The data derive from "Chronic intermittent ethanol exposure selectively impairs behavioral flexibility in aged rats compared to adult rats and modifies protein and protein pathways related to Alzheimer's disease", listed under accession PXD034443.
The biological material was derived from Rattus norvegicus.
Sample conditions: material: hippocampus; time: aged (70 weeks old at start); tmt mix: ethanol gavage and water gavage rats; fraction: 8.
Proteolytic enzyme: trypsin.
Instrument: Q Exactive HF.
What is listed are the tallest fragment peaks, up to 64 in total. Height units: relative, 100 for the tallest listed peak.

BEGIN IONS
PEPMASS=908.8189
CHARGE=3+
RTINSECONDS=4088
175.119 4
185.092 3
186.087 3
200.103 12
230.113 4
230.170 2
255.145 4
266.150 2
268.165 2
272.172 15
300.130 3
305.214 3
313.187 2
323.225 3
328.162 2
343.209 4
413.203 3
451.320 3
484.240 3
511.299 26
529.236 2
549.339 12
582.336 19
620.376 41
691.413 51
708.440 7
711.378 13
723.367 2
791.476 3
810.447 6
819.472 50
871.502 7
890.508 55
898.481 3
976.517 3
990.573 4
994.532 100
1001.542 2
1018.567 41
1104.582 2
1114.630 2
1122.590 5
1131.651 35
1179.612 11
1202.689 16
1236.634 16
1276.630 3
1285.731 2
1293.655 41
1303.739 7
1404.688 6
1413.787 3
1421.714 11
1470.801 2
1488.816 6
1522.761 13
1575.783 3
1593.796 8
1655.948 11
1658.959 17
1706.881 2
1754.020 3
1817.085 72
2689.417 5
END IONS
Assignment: [+304.2071]-MLAAQAQLATQGGGQPSVEAPAAPR [99%]
Chemical formula: C110[13C]7H195N33[15N]2O37S
Monoisotopic mass: 2723.4349 Da
Error: -0.0 ppm
Explained intensity: 83%
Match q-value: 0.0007
Protein match: Mitochondrial glutamate carrier 1 (Slc25a22, A0A0G2K5L2)
Location: 143-167
Measured neutral mass: 2723.435 Da
Stretches of unproven order: M1-L2, P16-S17, P21-A22
Peak identities:
| m/z | ion |
|---|---|
| 175.119 | y1 |
| 272.172 | y2 |
| 343.209 | y3 |
| 511.299 | y5 |
| 582.336 | y6 |
| 711.378 | y7 |
| 810.447 | y8 |
| 994.532 | y10 |
| 1122.590 | y11 |
| 1179.612 | y12 |
| 1236.634 | y13 |
| 1293.655 | y14 |
| 1421.714 | y15 |
| 1522.761 | y16 |
| 1593.796 | y17 |
| 1706.881 | y18 |
| 549.339 | b2 |
| 620.376 | b3 |
| 691.413 | b4 |
| 819.472 | b5 |
| 890.508 | b6 |
| 1018.567 | b7 |
| 1131.651 | b8 |
| 1202.689 | b9 |
| 1303.739 | b10 |
| 1488.816 | b12 |
| 255.145 | y2-NH3 |
| 976.517 | y10-H2O |
| 1104.582 | y11-H2O |
| 1276.630 | y14-NH3 |
| 1404.688 | y15-NH3 |
| 1575.783 | y17-H2O |
| 1001.542 | b7-NH3 |
| 1114.630 | b8-NH3 |
| 1285.731 | b10-H2O |
| 1413.787 | b11-H2O |
| 1470.801 | b12-H2O |
| 791.476 | a5 |
| 990.573 | a7 |
| 185.092 | int PS |
| 186.087 | int QG |
| 200.103 | int AQ |
| 230.113 | int TQ |
| 300.130 | int QGGG |
| 313.187 | int AQL |
| 328.162 | int QAQ |
| 413.203 | int PSVE |
| 484.240 | int PSVEA |
| 305.214 | whole tag |